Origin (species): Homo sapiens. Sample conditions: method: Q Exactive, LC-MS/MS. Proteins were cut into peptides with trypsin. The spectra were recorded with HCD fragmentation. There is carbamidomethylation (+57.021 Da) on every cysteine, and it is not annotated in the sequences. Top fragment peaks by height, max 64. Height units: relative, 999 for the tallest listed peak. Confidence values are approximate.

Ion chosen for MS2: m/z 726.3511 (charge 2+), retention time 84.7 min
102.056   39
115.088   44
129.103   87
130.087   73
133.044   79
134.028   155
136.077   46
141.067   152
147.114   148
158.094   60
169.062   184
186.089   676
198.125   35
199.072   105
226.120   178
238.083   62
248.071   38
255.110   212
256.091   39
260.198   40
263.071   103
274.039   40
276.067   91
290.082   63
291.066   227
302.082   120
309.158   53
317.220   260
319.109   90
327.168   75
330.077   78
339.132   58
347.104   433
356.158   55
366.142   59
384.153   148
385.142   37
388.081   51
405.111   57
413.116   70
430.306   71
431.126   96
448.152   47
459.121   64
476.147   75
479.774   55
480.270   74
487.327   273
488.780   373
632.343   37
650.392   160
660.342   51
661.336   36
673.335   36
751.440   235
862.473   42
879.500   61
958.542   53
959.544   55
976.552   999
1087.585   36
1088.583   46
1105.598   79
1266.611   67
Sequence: AN(deam)CEPQTYGIGLK (99%)
PTMs: deamidation on N2 | Calculated monoisotopic mass: 1450.6762 Da | Mass error: +7.9 ppm | Bond coverage: 10 of 12 | From protein: Electron transfer flavoprotein-ubiquinone oxidoreductase, mitochondrial (ETFDH, Q16134) | Protein's organism: Homo sapiens | Neutral mass: 1450.688 Da
Peak assignments: 102.06 immonium E; 129.10 y1-H2O; 130.09 y1-NH3; 133.04 immonium C(cam); 136.08 immonium Y; 147.11 y1; 169.06 b2-H2O; 198.13 PQ-CO internal; 226.12 PQ internal; 248.07 N(deam)C-CO internal; 260.20 y2; 276.07 N(deam)C internal; 290.08 CE internal; 309.16 PQT-H2O internal; 317.22 y3; 319.11 a3; 327.17 PQT internal; 330.08 b3-NH3; 347.10 b3; 405.11 N(deam)CE internal; 430.31 y4; 448.15 a4; 459.12 b4-NH3; 476.15 b4; 479.77 y9-H2O^2; 480.27 y9-NH3^2; 487.33 y5; 488.78 y9^2; 650.39 y6; 660.34 PQTYGI internal; 751.44 y7; 862.47 y8-NH3; 879.50 y8; 958.54 y9-H2O; 959.54 y9-H2O+i; 976.55 y9; 1087.59 y10-H2O; 1088.58 y10-H2O+i; 1105.60 y10